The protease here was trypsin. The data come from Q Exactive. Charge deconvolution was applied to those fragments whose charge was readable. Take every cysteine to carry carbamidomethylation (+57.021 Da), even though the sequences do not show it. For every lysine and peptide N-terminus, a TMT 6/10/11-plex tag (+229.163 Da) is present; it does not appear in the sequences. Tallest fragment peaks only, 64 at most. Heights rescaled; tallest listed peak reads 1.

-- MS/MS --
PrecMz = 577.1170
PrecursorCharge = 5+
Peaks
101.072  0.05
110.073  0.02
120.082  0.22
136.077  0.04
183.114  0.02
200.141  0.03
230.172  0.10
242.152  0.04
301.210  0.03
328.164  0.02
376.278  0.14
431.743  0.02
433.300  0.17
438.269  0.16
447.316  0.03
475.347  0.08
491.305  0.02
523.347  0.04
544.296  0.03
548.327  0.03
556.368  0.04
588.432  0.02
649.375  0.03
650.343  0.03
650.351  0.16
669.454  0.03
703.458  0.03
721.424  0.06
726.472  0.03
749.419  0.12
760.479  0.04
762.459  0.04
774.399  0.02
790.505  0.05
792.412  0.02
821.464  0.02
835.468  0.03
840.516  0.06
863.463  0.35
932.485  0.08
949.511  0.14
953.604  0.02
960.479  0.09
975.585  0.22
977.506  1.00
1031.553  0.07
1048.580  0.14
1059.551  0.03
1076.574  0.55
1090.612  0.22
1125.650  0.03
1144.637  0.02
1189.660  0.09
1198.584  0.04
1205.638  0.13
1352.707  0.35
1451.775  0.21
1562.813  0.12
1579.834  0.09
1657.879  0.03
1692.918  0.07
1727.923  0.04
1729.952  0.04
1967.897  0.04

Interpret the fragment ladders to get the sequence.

The precursor m/z of 577.1170 at charge 5+ translates to a neutral mass of 2880.549 Da.

The y-ion series, read from the C-terminus, with a start of 19.018 (water plus a proton):
y1 376.278: +357.260 = K(+229.16)
y2 433.300: +57.022 = G
y3 548.327: +115.027 = D
y4 649.375: +101.048 = T
y5 762.459: +113.084 = L/I
y7 975.585: +213.126 = a gap (could be G + R, or N + V, in either order)
y8 1090.612: +115.027 = D
y9 1205.638: +115.026 = D
y10 1352.707: +147.069 = F
y11 1451.775: +99.068 = V
y12 1579.834: +128.059 = Q
y13 1692.918: +113.084 = L/I
Subtract the last y ion from the whole peptide (MH+): 1188.64 = an unread stretch

Beginning at a proton (1.007), read the b ions from the N-terminus:
b1 301.210: +300.203 = A with the terminal +229.16
b2 438.269: +137.059 = H
b4 650.343: +212.074 = a gap (could be D + P, in either order)
b5 749.419: +99.076 = V
b6 863.463: +114.044 = N
b7 977.506: +114.043 = N
b8 1076.574: +99.068 = V
b9 1189.660: +113.086 = L/I

Partial sequence: AH<212.074>VNNVLLQVFDD<213.126>LTDGK. Leu and Ile weigh the same, so both are written L.

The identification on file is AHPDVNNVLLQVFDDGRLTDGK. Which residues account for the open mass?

PD weighs 212.080, for the gap of 212.074.
GR weighs 213.123, for the gap of 213.126.
The peptide's calculated mass is 2880.550 Da.

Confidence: 99%
Peak labels: 101.072 -> imm(Q), 110.073 -> imm(H), 120.082 -> imm(F), 230.172 -> whole tag, 242.152 -> internal LQ, 301.210 -> b1, 328.164 -> internal VNN, 376.278 -> y1, 433.300 -> y2, 438.269 -> b2, 548.327 -> y3, 649.375 -> y4, 650.343 -> b4, 721.424 -> a5, 749.419 -> b5, 762.459 -> y5, 835.468 -> a6, 863.463 -> b6, 949.511 -> a7, 960.479 -> b7-NH3, 975.585 -> y7, 977.506 -> b7, 1048.580 -> a8, 1059.551 -> b8-NH3, 1076.574 -> b8, 1090.612 -> y8, 1189.660 -> b9, 1205.638 -> y9, 1352.707 -> y10, 1451.775 -> y11, 1562.813 -> y12-NH3, 1579.834 -> y12, 1692.918 -> y13